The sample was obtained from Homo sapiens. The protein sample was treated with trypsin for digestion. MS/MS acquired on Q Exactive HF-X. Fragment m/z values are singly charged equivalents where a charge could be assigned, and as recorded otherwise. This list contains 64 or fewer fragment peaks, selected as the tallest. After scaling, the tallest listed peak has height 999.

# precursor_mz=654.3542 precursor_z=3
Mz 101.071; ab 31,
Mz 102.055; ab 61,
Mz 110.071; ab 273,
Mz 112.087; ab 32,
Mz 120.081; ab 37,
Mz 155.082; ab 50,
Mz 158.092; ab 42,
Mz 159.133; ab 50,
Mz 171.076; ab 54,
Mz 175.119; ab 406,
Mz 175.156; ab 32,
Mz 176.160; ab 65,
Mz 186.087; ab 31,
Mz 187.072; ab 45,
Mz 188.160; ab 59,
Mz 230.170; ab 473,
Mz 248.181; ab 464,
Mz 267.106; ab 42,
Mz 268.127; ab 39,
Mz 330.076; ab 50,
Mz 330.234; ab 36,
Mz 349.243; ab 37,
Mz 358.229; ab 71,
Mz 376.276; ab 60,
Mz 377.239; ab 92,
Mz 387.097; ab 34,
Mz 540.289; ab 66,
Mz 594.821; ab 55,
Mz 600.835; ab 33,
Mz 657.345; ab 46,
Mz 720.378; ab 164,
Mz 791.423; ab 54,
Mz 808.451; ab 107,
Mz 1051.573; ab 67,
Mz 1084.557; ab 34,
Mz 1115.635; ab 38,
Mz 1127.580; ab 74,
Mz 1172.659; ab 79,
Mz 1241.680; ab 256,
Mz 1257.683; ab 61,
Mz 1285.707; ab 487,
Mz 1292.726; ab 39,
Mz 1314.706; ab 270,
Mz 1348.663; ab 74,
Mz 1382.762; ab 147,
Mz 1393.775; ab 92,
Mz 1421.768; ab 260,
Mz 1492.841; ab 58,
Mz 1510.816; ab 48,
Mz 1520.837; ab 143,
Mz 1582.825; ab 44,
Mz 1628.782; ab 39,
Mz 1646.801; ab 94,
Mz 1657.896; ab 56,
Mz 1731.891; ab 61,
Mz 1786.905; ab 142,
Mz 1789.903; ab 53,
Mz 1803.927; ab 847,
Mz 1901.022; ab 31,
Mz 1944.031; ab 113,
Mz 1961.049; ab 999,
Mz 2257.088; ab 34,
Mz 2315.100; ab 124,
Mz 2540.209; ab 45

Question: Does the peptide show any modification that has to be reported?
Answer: Yes. Modification entry: a TMT 6/10/11-plex tag on the N-terminus and a TMT 6/10/11-plex tag on K6.

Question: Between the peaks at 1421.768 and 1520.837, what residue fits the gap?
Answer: Spacing 99.069 -> valine (V), residue mass 99.068.

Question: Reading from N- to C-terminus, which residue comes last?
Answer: Arginine, written R.

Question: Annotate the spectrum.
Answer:
ion	m/z
immonium E	102.055
immonium H	110.071
immonium R-NH3	112.087
immonium F	120.081
y1-NH3	158.092
y1	175.119
tag ion	230.170
a1	349.243
b1	377.239
y4	540.289
b4	720.378
y8	1241.680
b7	1292.726
a8	1393.775
b8	1421.768
a9	1492.841
b9	1520.837
b10	1657.896
precursor	1961.049

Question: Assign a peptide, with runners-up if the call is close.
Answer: [TMT6plex]-FVEDTK[TMT6plex]NEVHER [very strong, 99%]

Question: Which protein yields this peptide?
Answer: Carbonyl reductase [NADPH] 3 (CBR3, O75828), residues 175 to 186.

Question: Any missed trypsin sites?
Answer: Missed after K6; count 1.

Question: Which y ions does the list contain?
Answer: y1, y4 and y8.